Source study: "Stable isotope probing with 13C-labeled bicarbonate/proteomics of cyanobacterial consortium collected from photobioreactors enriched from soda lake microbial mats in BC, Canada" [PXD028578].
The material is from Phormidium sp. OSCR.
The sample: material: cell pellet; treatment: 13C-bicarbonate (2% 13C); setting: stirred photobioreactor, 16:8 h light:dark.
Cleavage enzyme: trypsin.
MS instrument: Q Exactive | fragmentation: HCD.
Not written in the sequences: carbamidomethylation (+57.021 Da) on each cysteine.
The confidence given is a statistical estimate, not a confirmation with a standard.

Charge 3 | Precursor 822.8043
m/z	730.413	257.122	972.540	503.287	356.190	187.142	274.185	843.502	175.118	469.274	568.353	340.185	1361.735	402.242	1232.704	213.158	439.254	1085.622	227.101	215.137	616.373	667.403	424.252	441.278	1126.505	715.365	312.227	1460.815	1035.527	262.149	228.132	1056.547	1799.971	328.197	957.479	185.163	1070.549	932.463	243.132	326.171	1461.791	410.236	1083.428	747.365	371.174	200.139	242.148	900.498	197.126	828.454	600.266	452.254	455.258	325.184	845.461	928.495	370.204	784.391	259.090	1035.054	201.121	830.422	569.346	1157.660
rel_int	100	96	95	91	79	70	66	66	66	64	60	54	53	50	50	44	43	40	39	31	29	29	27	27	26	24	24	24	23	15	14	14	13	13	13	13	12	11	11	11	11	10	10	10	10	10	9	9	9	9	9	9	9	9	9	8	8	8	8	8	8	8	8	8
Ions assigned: {"y(1)": 175.118, "int(VL-28)": 185.163, "int(LT-28)": 187.142, "int(VP)": 197.126, "int(QV-28)": 200.139, "int(VL)": 213.158, "int(LT)": 215.137, "int(PE)": 227.101, "int(QV)": 228.132, "int(EL)": 243.132, "b(3)": 257.122, "y(2)": 274.185, "int(VLV)": 312.227, "int(VPE)": 326.171, "a(4)": 328.197, "int(PEL)": 340.185, "b(4)": 356.190, "y(3)": 402.242, "int(VPEL)": 439.254, "a(5)": 441.278, "b(5)-17": 452.254, "b(5)": 469.274, "y(4)": 503.287, "y(5)": 616.373, "b(7)": 667.403, "int(PELVEF)": 715.365, "y(6)": 730.413, "y(7)": 843.502, "y(15)^2": 900.498, "y(8)": 972.540, "y(9)": 1085.622, "y(10)": 1232.704, "y(11)": 1361.735, "y(12)": 1460.815, "y(15)": 1799.971}
Match: GAQVLVVPELVEFLELNLTQVR
Confidence: near certain
PTMs: none
Precursor error: +0.7 ppm